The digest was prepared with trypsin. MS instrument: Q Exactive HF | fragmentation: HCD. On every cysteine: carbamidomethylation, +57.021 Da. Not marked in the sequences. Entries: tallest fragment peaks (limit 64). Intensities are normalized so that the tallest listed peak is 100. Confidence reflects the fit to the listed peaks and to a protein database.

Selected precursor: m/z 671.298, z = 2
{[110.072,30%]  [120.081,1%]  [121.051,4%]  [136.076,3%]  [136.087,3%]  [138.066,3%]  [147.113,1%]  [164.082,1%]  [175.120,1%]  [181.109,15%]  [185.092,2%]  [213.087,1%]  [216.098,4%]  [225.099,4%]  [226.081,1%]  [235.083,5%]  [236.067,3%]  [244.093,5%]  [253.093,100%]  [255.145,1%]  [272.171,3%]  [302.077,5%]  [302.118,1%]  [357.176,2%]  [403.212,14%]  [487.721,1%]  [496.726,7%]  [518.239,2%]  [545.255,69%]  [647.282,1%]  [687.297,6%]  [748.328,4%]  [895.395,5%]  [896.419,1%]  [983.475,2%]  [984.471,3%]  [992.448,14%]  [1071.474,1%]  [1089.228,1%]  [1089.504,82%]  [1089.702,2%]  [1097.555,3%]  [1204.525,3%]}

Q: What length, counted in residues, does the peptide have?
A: Length: 11 residues.

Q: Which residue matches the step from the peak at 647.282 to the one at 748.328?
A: The difference is 101.046, which corresponds to threonine (T), residue mass 101.048.

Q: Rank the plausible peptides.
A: {"HDPPFTEDMPR": "99%"}

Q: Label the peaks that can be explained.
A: immonium H (110.072); immonium F (120.081); y1 (175.120); int DP-CO (185.092); int DP (213.087); a2 (225.099); b2-H2O (235.083); b2 (253.093); y2-NH3 (255.145); y2 (272.171); y3 (403.212); y8-H2O 2+ (487.721); y8 2+ (496.726); y4 (518.239); y9 2+ (545.255); y5 (647.282); int PPFTED (687.297); y6 (748.328); y7 (895.395); y8 (992.448); y9 (1089.504); y10 (1204.525)